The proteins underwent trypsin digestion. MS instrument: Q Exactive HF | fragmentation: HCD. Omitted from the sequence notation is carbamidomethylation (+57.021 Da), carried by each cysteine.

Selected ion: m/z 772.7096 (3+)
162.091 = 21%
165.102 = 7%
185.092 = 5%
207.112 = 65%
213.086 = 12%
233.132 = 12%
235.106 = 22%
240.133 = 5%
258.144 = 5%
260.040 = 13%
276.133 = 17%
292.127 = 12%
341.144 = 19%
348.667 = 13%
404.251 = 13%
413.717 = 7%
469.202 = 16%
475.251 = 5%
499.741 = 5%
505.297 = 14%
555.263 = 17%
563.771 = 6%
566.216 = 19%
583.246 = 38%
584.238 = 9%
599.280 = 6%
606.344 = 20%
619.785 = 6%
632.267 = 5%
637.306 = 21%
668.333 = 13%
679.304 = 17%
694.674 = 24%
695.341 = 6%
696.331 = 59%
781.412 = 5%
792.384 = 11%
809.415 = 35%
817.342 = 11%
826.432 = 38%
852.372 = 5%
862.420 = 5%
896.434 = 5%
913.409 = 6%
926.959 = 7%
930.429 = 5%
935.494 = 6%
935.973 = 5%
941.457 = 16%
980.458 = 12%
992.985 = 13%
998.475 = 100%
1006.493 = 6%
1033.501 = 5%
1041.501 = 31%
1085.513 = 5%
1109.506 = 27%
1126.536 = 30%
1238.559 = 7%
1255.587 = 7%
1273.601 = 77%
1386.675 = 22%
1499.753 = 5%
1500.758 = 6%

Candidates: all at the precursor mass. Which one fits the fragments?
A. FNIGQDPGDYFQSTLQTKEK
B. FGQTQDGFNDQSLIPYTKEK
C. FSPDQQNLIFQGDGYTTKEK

Result: C, FSPDQQNLIFQGDGYTTKEK.

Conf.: confident, 99%
Peak labels:
y9 998.475
y11 1273.601
a2 207.112
internal PDQQNL 696.331
internal PDQQN 583.246
y7 826.432
y18^2 1041.501
y10 1126.536
y10-NH3 1109.506
y18^3 694.674
b2 235.106
y12 1386.675
y11^2 637.306
y5 606.344
internal PDQ 341.144
y10-NH3^2 555.263
internal FQ 276.133
internal PDQQ 469.202
y8 941.457
y4 505.297
y17^2 992.985
y3 404.251
y9-H2O 980.458
internal PD 213.086
b7 817.342
y16-NH3^2 926.959
y11-H2O 1255.587
y7^2 413.717
b8-NH3 913.409
y10^2 563.771
y13 iso1 1500.758
b8 930.429
y2-H2O 258.144
internal SP 185.092
y15-H2O^2 862.420
y9^2 499.741
y13 1499.753
b19^2 1085.513